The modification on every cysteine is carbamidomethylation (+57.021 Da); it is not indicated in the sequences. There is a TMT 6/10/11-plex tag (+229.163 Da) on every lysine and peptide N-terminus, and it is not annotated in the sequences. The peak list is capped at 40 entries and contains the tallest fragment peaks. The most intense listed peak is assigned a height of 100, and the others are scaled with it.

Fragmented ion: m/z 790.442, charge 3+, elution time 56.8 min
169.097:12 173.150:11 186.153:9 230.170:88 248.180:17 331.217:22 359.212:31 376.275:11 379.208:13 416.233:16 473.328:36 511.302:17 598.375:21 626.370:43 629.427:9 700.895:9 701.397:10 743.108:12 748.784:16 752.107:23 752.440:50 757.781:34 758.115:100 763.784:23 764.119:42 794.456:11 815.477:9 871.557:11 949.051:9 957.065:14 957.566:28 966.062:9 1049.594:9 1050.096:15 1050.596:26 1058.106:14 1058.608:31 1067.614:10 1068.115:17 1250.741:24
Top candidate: EGPLPAARPAGAT(ph)LERPK [0.99]
PTMs: phosphorylation on T13 | Intensity explained: 48% | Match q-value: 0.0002 | Precursor neutral mass: 2368.304 Da | Residues the ladder does not order: P3-L4, P5-A6, A7-R8, P9-T13, L14-E15
Peak annotations: {"tag ion": 230.170, "a1": 331.217, "b1": 359.212, "y1": 376.275, "b2": 416.233, "y2": 473.328, "b8^2": 511.302, "a4": 598.375, "b4": 626.370, "y3": 629.427, "b13-H3PO4^2": 700.895, "b13-H3PO4^2 13C": 701.397, "p-H3PO4^3": 757.781, "b6": 794.456, "y5": 871.557, "y17-H3PO4^2": 957.065, "y17-H3PO4^2 13C": 957.566, "y10-H3PO4": 1250.741}

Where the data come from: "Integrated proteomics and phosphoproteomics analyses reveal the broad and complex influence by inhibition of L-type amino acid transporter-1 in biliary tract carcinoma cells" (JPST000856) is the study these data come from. The specimen is from Homo sapiens. Recorded for this sample: strain: HuCCT1; material: biliary tract cancer cells; extract: IMAC phosphopeptide enrichment. Protein cleavage by trypsin. The measurements were made on Q Exactive.